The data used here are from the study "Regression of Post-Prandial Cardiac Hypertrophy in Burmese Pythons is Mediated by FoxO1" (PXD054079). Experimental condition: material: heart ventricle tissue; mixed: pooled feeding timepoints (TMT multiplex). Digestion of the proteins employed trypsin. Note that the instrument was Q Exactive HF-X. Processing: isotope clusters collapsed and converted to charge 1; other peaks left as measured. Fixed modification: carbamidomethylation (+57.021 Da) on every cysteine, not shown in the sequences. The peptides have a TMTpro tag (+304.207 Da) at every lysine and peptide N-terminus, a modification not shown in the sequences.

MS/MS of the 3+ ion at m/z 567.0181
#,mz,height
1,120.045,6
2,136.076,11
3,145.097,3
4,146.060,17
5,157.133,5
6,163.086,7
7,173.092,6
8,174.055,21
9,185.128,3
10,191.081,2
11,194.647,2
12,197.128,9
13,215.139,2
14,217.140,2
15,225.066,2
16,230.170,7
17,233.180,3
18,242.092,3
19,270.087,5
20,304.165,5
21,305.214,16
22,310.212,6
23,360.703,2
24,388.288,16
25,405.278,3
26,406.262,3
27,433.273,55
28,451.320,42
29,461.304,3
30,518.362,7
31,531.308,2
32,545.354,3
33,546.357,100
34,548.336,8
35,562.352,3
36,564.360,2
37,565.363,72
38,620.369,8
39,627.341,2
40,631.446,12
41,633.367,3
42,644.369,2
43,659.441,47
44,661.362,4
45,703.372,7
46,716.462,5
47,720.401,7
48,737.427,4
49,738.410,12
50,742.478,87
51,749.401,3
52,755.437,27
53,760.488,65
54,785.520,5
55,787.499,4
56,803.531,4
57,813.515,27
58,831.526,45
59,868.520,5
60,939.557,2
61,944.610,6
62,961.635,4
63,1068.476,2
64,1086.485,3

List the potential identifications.
QLITALW[Trp->Kynurenin]NK
Estimated confidence: probable
Alternative assignments: none

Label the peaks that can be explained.
145.10	TA-CO internal
157.13	AL-CO internal
173.09	TA internal
185.13	AL internal
197.13	IT-H2O internal
215.14	IT internal
304.17	LW[Trp->Kynurenin] internal
305.21	cleaved tag
405.28	a1
433.27	b1
451.32	y1
518.36	a2
546.36	b2
548.34	y2-NH3
565.36	y2
631.45	a3
659.44	b3
737.43	y3-H2O
738.41	y3-NH3
742.48	b4-H2O
755.44	y3
760.49	b4
803.53	a5
813.52	b5-H2O
831.53	b5
868.52	y4
939.56	y5
944.61	b6

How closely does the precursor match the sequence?
The error is 0.0 ppm relative to the theoretical m/z of 567.0181.